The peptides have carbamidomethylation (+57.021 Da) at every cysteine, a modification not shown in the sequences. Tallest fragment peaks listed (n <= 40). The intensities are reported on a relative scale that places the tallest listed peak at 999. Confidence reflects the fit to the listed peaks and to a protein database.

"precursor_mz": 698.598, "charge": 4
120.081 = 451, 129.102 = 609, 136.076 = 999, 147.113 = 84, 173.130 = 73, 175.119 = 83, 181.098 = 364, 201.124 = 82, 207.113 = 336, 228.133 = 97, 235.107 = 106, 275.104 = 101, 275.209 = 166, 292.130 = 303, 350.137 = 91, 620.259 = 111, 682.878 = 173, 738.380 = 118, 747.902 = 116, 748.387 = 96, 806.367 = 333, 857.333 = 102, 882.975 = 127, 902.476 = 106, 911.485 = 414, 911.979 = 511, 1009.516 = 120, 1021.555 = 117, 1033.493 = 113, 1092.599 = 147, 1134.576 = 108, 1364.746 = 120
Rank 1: YQSFDSELGSAIESGKADFELLEKK
Assignment confidence: 0.90
Other possibilities: none
Calculated mass: 2790.3600 Da | From protein: Xylose isomerase (A0A3Q7H3B4) | Location: 439-463
Peak labels: 147.113 (y1) | 275.209 (y2) | 1021.555 (y8) | 1092.599 (y9) | 1364.746 (y12) | 682.878 (y12 2+) | 882.975 (y16 2+) | 911.485 (y17 2+) | 292.130 (b2) | 857.333 (b7) | 129.102 (y1-H2O) | 902.476 (y17-H2O 2+) | 275.104 (b2-NH3) | 207.113 (internal SF-CO) | 235.107 (internal SF) | 350.137 (internal SFD) | 120.081 (F immonium) | 136.076 (Y immonium) | 911.979 (y17 2+ M+1)

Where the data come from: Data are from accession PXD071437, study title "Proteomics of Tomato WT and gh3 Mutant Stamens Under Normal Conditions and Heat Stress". Material from Solanum lycopersicum was analysed. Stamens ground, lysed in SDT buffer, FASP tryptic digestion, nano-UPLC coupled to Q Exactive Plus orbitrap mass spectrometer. Sample details: strain: Micro-Tom; material: stamens from 10 mm floral buds. Proteolysis was carried out with trypsin.